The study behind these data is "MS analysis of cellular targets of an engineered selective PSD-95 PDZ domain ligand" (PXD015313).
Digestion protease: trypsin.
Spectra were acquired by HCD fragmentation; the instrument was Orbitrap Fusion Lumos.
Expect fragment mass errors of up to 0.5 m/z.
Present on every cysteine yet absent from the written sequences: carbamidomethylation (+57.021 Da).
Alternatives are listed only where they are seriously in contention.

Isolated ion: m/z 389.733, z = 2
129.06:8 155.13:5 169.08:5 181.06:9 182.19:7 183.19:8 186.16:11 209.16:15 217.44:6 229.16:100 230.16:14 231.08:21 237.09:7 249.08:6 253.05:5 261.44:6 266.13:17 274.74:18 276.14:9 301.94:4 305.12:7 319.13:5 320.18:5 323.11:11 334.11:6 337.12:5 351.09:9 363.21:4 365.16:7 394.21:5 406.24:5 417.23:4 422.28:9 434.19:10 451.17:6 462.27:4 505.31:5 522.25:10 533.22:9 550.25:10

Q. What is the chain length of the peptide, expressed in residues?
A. The peptide has 7 residues.

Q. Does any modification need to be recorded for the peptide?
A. No reportable modification.

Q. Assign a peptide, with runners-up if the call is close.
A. KHANVPL (probable)

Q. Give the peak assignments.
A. 229.16 -> y2 | 266.13 -> b2 | 550.25 -> b5 | 434.19 -> b4-NH3 | 533.22 -> b5-NH3 | 451.17 -> b4 | 249.08 -> b2-NH3 | 337.12 -> b3 | 320.18 -> b3-NH3 | 319.13 -> b3-H2O

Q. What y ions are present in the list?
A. y2.

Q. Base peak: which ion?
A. The signal at m/z 229.16 is annotated y2: the last 2 residues (PL), charge 1+.

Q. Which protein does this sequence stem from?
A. Propionyl-CoA carboxylase beta chain, mitochondrial (Pccb, P07633), residues 535 to 541.